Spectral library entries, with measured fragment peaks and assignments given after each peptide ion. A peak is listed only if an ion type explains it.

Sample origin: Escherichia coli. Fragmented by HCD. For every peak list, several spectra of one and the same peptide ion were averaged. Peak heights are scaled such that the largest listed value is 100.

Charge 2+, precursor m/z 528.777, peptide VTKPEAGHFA
120.0811/55 "immonium F"
173.1286/31 "a2"
201.1235/19 "b2"
237.1231/28 "y2"
266.1247/10 "int. AGH"
298.1407/5 "int. PEA"
342.1586/6 "int. GHF"
364.6722/16 "y7(2+)"
374.1819/18 "y3"
410.7193/14 "b8(2+)"
413.1924/8 "y4-18"
428.7176/21 "y8(2+)"
431.2030/10 "y4"
484.2486/5 "b9(2+)"
492.2205/51 "int. PEAGH"
493.2311/8 "int. PEAGH M+1"
502.2404/19 "y5"
631.2847/6 "y6"
639.2891/32 "int. PEAGHF"
710.3251/9 "y7-18"
728.3369/100 "y7"
820.4308/5 "b8"
856.4265/12 "y8"
957.4807/5 "y9"
Confidence: 0.99

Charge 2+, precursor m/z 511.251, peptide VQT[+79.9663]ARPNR
72.0815/5 "immonium V"
112.0873/1 "immonium R-17"
175.1190/3 "y1"
211.1081/1 "b2-17"
228.1344/3 "b2"
271.6617/1 "y4(2+)"
307.1799/7 "y5(2+)"
348.6985/5 "y6-98(2+)"
386.2148/4 "y3"
412.7285/2 "y7-98(2+)"
462.2621/100 "p-98(2+)"
538.3107/1 "b5-98"
636.2857/1 "b5"
696.3909/2 "y6-98"
Confidence: 0.99

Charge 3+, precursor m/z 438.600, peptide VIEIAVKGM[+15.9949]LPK
104.0532/13 "immonium M"
129.1023/56 "y1-18"
130.0863/10 "y1-17"
147.1128/20 "y1"
157.1336/6 "int. IA-28"
185.1289/11 "int. IA"
185.1651/100 "a2"
213.1596/22 "b2"
226.1555/8 "y2-18"
244.1656/32 "y2"
296.1607/8 "int. EIA-18"
314.1716/15 "int. EIA"
345.2045/9 "y6(2+)"
394.7392/7 "y7(2+)"
413.2394/6 "int. EIAV"
430.2573/26 "y8(2+)"
446.2430/7 "int. KGM[+15.9949]L"
486.7996/22 "y9(2+)"
497.3081/10 "y5-64"
519.3210/12 "y10-64(2+)"
542.3145/24 "y10-18(2+)"
551.3203/36 "y10(2+)"
561.3054/27 "y5"
575.8627/9 "y11-64(2+)"
607.8626/22 "y11(2+)"
625.4027/12 "y6-64"
689.4004/31 "y6"
788.4697/15 "y7"
795.5036/13 "y8-64"
859.5050/24 "y8"
Confidence: 0.99

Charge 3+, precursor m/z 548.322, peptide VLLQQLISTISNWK
129.1027/7 "y1-18"
147.1131/9 "y1"
159.0921/21 "immonium W"
161.0925/7 "int. ST-28"
185.1653/56 "a2"
187.1445/13 "int. TI-28"
189.0875/9 "int. ST"
197.1289/8 "int. TI-18"
201.1237/8 "int. IS"
202.0827/6 "int. SN"
213.1603/42 "b2"
215.1395/9 "int. TI"
257.1250/18 "int. QQ"
326.2453/12 "b3"
333.1927/30 "y2"
430.2098/8 "y3-17"
437.2776/10 "b4-17"
438.2741/6 "b4-17 M+1"
447.2363/17 "y3"
454.3035/20 "b4"
517.2419/10 "y4-17"
534.2679/74 "y4"
565.3364/16 "b5-17"
582.3623/52 "b5"
647.3525/37 "y5"
678.4208/9 "b6-17"
695.4469/35 "b6"
748.4015/26 "y6"
817.4239/8 "y7-18"
818.4144/6 "y7-18 M+1"
835.4325/100 "y7"
948.5168/16 "y8"
Confidence: 0.99